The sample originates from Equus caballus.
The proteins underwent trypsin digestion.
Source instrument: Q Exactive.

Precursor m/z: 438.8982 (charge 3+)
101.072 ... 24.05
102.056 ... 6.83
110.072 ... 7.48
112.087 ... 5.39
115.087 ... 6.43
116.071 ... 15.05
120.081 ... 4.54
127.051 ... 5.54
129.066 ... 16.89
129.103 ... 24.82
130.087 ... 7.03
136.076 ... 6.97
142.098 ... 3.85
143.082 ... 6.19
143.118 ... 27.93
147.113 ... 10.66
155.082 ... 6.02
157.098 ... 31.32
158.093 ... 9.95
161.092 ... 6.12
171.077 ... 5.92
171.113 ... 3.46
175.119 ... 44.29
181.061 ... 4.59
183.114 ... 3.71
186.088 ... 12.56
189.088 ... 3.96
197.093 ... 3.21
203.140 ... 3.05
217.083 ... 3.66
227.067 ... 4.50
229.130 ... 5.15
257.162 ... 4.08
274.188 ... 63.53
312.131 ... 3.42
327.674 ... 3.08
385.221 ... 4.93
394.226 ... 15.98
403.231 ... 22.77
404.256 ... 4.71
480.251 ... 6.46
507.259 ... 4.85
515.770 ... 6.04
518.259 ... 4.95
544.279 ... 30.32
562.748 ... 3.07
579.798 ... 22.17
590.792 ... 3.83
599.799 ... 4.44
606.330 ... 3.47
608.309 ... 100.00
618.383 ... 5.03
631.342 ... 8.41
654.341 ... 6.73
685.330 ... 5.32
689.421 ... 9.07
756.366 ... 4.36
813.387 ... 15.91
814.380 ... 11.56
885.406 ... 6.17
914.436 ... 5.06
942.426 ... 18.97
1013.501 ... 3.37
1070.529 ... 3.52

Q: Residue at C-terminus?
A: It is arginine (R).

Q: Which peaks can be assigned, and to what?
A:
- 175.119: y1 +R
- 274.188: y2 +V
- 403.231: y3 +E
- 518.259: y4 +D
- 631.342: y5 +L
- 394.226: y6++ +R
- 480.251: y8++ +GD
- 515.770: y9++ +A
- 544.279: y10++ +G
- 579.798: y11++ +A
- 608.309: y12++ +G
- 157.098: b2 +VG
- 158.093: y1-NH3
- 257.162: y2-NH3
- 385.221: y3-H2O
- 1013.501: y9-NH3
- 507.259: y9-NH3++
- 1070.529: y10-NH3
- 599.799: y12-NH3++
- 129.103: a2
- 101.072: int. GA-CO
- 129.066: int. GA
- 186.088: int. GAG
- 102.056: Imm-E
- 112.087: Imm-R-NH3

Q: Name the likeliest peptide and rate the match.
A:
  VGAGAGDRLDEVR (confidence 99%)

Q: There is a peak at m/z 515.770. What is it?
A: The peak at m/z 515.770 is assigned to y9++, which represents the last 9 residues (AGDRLDEVR), charge 2+.

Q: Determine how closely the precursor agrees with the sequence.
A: A theoretical m/z of 438.8969 puts the error at +3.0 ppm.

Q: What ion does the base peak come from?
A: m/z 608.309 is assigned as y12++, that is, the last 12 residues (GAGAGDRLDEVR), charge 2+.